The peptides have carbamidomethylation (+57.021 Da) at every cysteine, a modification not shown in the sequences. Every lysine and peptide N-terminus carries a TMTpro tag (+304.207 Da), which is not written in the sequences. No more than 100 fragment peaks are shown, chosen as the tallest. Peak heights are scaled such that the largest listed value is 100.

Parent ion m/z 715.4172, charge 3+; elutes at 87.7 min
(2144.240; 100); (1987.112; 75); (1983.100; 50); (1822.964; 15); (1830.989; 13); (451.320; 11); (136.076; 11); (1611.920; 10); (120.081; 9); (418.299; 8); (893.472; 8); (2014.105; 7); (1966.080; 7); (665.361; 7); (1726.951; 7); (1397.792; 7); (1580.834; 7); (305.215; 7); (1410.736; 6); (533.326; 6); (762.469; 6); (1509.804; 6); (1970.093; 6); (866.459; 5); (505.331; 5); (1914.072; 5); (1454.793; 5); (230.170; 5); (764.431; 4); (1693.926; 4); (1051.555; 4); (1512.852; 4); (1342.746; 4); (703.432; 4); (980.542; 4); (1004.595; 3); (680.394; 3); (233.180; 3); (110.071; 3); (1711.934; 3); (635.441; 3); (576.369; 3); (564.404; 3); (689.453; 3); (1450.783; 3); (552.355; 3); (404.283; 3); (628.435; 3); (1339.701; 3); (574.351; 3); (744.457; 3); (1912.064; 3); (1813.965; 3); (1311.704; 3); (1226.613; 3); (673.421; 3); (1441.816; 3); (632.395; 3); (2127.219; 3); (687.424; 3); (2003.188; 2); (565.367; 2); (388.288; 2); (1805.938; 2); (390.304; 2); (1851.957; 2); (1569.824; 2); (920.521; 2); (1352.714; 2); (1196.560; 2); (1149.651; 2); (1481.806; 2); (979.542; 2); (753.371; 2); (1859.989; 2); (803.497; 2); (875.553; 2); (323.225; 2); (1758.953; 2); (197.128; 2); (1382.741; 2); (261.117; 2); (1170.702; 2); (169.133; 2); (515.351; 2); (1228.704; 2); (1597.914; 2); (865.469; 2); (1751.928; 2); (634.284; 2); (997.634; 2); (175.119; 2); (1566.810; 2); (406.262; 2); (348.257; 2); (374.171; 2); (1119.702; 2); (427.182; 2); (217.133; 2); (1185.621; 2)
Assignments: no assignments
Hits: no reliable match

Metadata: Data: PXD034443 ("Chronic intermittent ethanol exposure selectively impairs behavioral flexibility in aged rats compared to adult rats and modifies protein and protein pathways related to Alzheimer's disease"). In terms of species, the sample is from Rattus norvegicus. Conditions of this sample: material: hippocampus; time: aged (70 weeks old at start); tmt mix: ethanol gavage and water gavage rats; fraction: 13. The sample was digested using trypsin. Spectra were acquired on Q Exactive HF.